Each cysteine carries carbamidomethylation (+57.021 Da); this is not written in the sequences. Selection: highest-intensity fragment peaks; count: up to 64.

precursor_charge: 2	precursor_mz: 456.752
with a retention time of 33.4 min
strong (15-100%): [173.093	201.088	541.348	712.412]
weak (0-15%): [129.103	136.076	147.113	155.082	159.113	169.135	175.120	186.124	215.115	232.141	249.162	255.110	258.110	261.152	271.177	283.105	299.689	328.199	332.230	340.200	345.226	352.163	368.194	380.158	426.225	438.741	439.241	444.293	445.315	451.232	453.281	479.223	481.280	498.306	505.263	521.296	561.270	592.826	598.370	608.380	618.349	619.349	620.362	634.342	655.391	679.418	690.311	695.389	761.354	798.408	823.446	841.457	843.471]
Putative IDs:
1) AEGGGPVLGR | confident
Modified residues: none
Calculated monoisotopic mass: 911.4825 Da
Bonds covered: 9 of 9
Protein match: Voltage-dependent L-type calcium channel subunit beta-1 (CACNB1, Q02641)
Protein's organism: Homo sapiens
Measured neutral mass: 911.489 Da
Peak annotations:
m/z 155.082: internal GP
m/z 173.093: a2
m/z 175.120: y1
m/z 201.088: b2
m/z 215.115: y2-NH3
m/z 232.141: y2
m/z 258.110: b3
m/z 271.177: y5²⁺
m/z 299.689: y6²⁺
m/z 328.199: y7²⁺
m/z 345.226: y3
m/z 444.293: y4
m/z 541.348: y5
m/z 598.370: y6
m/z 655.391: y7
m/z 695.389: y8-NH3
m/z 712.412: y8
m/z 823.446: y9-H2O
m/z 841.457: y9

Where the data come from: Species sampled: Homo sapiens. The method of fragmentation was HCD.